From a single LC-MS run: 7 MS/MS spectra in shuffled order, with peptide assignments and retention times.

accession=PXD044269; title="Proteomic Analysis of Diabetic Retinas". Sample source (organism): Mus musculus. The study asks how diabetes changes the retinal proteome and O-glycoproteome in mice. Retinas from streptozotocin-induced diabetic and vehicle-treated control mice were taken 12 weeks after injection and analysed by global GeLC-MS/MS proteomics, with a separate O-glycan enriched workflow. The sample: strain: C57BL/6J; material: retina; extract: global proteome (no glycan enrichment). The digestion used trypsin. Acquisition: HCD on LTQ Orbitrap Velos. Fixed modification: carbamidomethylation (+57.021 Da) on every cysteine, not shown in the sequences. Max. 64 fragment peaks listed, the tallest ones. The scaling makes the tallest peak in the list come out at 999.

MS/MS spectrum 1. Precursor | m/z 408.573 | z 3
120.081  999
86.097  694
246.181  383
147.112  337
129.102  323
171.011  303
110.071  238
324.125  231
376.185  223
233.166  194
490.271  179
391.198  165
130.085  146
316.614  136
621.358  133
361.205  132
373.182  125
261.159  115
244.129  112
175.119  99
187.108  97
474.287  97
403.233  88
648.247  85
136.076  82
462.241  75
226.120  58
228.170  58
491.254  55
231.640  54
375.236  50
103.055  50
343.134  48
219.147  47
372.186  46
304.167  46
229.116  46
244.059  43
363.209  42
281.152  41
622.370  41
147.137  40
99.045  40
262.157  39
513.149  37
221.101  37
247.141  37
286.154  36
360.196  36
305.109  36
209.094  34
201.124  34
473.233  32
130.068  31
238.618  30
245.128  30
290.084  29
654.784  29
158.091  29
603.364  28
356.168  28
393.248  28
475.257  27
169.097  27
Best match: DKFVIFLDVK
Match confidence: 0.99
Ion assignments:
* 120.081 = Imm-F
* 86.097 = Imm-L/I
* 246.181 = y2
* 147.112 = y1
* 129.102 = y1-H2O
* 376.185 = FLD internal
* 233.166 = IF-CO internal
* 490.271 = b4
* 391.198 = b3
* 130.085 = y1-NH3
* 621.358 = y5
* 361.205 = y3
* 373.182 = b3-H2O
* 261.159 = IF internal
* 244.129 = b2
* 474.287 = y4
* 226.120 = b2-H2O
* 228.170 = y2-H2O
* 375.236 = KFV internal
* 229.116 = LD internal
* 201.124 = LD-CO internal
* 473.233 = b4-NH3
* 475.257 = FLDV internal
Eluted at 32.9 min

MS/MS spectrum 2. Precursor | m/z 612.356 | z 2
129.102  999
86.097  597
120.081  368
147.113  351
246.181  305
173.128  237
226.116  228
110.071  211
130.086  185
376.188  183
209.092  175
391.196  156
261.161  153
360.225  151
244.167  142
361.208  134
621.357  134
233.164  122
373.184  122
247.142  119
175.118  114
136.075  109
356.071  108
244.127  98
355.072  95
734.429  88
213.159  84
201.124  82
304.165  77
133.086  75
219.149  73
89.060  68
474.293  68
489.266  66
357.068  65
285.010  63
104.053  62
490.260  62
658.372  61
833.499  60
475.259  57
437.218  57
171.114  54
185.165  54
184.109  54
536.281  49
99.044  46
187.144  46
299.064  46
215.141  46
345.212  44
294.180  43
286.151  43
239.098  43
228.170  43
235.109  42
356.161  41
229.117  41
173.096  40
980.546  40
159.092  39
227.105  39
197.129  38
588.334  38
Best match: DKFVIFLDVK
Match confidence: 0.99
Ion assignments:
* 129.102 = y1-H2O
* 86.097 = Imm-L/I
* 120.081 = Imm-F
* 147.113 = y1
* 246.181 = y2
* 226.116 = b2-H2O
* 130.086 = y1-NH3
* 391.196 = b3
* 360.225 = FVI internal
* 361.208 = y3
* 621.357 = y5
* 373.184 = b3-H2O
* 244.127 = b2
* 734.429 = y6
* 474.293 = y4
* 489.266 = IFLD internal
* 490.260 = b4
* 833.499 = y7
* 228.170 = y2-H2O
* 227.105 = b2-NH3
Eluted at 33.4 min

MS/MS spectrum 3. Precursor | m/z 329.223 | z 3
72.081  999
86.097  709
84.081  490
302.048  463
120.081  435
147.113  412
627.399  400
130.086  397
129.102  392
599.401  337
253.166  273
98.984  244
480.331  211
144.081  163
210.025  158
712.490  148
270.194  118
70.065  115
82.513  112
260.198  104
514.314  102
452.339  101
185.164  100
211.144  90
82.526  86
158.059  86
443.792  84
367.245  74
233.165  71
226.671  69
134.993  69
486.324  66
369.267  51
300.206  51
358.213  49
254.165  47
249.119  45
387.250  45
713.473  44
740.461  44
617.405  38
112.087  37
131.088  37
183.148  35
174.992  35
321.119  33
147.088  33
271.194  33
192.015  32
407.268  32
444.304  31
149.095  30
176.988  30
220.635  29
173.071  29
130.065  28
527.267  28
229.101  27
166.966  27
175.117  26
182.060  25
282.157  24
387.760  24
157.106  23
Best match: VIRPLFLK
Match confidence: 0.98
Ion assignments:
* 72.081 = Imm-V
* 86.097 = Imm-L/I
* 84.081 = Imm-K-NH3
* 120.081 = Imm-F
* 147.113 = y1
* 130.086 = y1-NH3
* 129.102 = y1-H2O
* 480.331 = IRPL internal
* 270.194 = IR internal
* 70.065 = Imm-P
* 260.198 = y2
* 514.314 = RPLF internal
* 185.164 = a2
* 211.144 = PL internal
* 443.792 = y7(2+)
* 367.245 = IRP internal
* 369.267 = b3
* 358.213 = PLF internal
* 387.250 = y6(2+)
* 617.405 = y5
* 112.087 = Imm-R-NH3
* 131.088 = y1-NH3 isotope
* 183.148 = PL-CO internal
* 407.268 = y3
Eluted at 27.8 min

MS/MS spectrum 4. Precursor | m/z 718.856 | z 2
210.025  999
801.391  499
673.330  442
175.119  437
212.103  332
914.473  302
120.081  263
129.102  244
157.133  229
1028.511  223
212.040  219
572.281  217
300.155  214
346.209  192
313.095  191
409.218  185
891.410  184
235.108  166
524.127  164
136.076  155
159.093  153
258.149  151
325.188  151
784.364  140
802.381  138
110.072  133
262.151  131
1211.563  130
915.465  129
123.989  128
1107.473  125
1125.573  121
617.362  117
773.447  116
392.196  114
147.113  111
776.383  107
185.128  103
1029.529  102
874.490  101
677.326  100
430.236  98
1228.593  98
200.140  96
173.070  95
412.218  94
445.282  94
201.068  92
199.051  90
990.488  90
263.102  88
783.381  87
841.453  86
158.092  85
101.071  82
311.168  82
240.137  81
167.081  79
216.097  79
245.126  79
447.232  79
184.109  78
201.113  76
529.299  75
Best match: AIDFVDVTESNAR
Match confidence: 0.99
Ion assignments:
* 175.119 = y1
* 120.081 = Imm-F
* 157.133 = a2
* 300.155 = b3
* 891.410 = y8
* 776.383 = y7
* 185.128 = b2
* 677.326 = y6
* 990.488 = b9
* 158.092 = y1-NH3
* 447.232 = b4
Eluted at 28.0 min

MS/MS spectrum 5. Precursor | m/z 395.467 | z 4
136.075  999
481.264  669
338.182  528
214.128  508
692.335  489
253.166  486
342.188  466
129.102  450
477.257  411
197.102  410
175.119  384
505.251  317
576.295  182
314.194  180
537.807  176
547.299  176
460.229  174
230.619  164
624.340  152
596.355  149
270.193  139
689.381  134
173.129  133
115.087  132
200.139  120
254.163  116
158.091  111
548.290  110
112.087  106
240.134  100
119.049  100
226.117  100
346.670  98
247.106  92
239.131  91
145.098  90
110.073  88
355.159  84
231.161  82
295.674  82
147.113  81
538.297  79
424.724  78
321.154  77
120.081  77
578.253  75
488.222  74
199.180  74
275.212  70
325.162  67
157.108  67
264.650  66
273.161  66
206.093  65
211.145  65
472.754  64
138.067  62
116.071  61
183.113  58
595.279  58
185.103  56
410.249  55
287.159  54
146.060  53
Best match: GRQYLLRPQEYR
Match confidence: 0.99
Ion assignments:
* 136.075 = Imm-Y
* 481.264 = y7(2+)
* 338.182 = y2
* 214.128 = b2
* 692.335 = y5
* 342.188 = b3
* 477.257 = a4
* 197.102 = b2-NH3
* 175.119 = y1
* 505.251 = b4
* 314.194 = a3
* 537.807 = y8(2+)
* 270.193 = LR internal
* 158.091 = y1-NH3
* 112.087 = Imm-R-NH3
* 226.117 = PQ internal
* 346.670 = y5(2+)
* 355.159 = PQE internal
* 424.724 = y6(2+)
* 321.154 = y2-NH3
* 578.253 = y4-NH3
* 488.222 = b4-NH3
* 325.162 = b3-NH3
* 157.108 = y1-H2O
* 472.754 = y7-NH3(2+)
* 595.279 = y4
Eluted at 24.9 min

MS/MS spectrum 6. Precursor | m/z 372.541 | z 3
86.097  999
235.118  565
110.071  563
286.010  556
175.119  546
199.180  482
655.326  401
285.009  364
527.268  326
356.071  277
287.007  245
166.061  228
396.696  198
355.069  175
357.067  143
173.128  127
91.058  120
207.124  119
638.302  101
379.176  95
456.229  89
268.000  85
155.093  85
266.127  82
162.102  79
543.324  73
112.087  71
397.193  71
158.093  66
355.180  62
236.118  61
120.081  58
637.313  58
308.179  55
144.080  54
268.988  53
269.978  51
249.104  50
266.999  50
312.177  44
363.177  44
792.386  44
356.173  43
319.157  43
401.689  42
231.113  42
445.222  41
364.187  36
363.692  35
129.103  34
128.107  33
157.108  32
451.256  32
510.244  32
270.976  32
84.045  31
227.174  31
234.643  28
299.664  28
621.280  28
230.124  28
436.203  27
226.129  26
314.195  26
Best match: LIPHQAGSHR
Match confidence: 0.99
Ion assignments:
* 86.097 = Imm-L/I
* 235.118 = PH internal
* 110.071 = Imm-H
* 175.119 = y1
* 199.180 = a2
* 655.326 = y6
* 527.268 = y5
* 396.696 = y7(2+)
* 207.124 = PH-CO internal
* 638.302 = y6-NH3
* 456.229 = y4
* 266.127 = HQ internal
* 112.087 = Imm-R-NH3
* 158.093 = y1-NH3
* 637.313 = y6-H2O
* 312.177 = y2
* 363.177 = PHQ internal
* 792.386 = y7
* 445.222 = y8(2+)
* 157.108 = y1-H2O
* 510.244 = y5-NH3
* 84.045 = Imm-Q-NH3
* 227.174 = b2
Eluted at 12.5 min

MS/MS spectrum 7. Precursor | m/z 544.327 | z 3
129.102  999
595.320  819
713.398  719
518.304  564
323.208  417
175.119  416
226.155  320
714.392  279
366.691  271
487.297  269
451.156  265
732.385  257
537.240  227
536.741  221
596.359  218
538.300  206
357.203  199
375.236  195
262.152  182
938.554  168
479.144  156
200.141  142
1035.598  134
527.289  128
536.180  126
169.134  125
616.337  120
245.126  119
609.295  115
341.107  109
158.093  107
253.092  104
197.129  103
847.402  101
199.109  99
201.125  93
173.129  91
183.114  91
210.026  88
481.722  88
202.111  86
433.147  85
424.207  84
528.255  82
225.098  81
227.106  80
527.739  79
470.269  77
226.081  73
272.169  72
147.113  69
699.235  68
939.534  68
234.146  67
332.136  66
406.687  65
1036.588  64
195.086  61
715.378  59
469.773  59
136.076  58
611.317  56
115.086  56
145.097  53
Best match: LSAKPVPPKPESKPR
Match confidence: 0.99
Ion assignments:
* 713.398 = y6
* 518.304 = y9(2+)
* 323.208 = PPK internal
* 175.119 = y1
* 487.297 = y4
* 357.203 = y6(2+)
* 938.554 = y8
* 1035.598 = y9
* 616.337 = y5
* 158.093 = y1-NH3
* 201.125 = b2
* 173.129 = a2
* 183.114 = b2-H2O
* 470.269 = y4-NH3
* 272.169 = y2
* 469.773 = y8(2+)
Probable co-eluting peptide: HNERQDDHGYISR (3+, m/z 542.92): y2 262.152, y3 375.236, y4 538.300, y5 595.320, y6 732.385
Eluted at 13.6 min